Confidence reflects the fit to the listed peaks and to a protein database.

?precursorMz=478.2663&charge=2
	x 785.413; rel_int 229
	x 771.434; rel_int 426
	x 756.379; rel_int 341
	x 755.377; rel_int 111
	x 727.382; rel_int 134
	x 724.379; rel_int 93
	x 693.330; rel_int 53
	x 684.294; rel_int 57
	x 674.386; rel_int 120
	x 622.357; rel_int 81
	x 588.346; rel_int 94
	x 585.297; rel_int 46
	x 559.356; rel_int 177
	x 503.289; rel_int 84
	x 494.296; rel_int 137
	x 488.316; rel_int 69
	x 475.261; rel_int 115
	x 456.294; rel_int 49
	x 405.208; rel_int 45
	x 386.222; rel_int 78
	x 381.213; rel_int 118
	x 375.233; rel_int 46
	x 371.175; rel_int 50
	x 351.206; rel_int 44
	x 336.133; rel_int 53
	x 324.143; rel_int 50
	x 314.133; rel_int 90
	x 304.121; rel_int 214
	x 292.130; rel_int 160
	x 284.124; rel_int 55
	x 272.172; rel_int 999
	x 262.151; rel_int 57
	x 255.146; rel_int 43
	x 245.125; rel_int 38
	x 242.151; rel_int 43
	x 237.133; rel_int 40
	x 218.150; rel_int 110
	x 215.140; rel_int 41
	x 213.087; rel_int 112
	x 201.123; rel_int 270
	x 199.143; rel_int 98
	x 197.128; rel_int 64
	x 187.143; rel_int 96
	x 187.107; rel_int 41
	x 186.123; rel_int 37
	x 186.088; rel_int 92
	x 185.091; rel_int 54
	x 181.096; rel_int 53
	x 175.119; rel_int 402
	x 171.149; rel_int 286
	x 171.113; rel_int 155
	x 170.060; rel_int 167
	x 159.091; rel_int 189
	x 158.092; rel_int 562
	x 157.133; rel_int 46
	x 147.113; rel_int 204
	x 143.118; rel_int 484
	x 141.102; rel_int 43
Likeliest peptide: AVYQIYAK
Chance of being right: 99%
Modifications: none | Molecular formula: C46H70N10O12 | Mass error: +0.6 ppm | Intensity explained: 22% | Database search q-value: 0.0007 | Protein: Dpy-19 like C-mannosyltransferase 3 (DPY19L3, A0A3Q1MUT2) | Residues: 610-617 | Taxon: Bos taurus | Observed mass: 954.518 Da
Fragment annotation: y1 (147.113), y2 (218.150), y3 (381.213), y4 (494.296), y5 (622.357), y6 (785.413), b2 (171.113), y2-NH3 (201.123), a2 (143.118)

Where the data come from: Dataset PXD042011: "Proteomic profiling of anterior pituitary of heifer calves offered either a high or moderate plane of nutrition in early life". Species sampled: Bos taurus. The sample: material: anterior pituitary; time: 21 weeks of age. Proteolytic enzyme: trypsin. Which instrument and fragmentation? Q Exactive HF and HCD.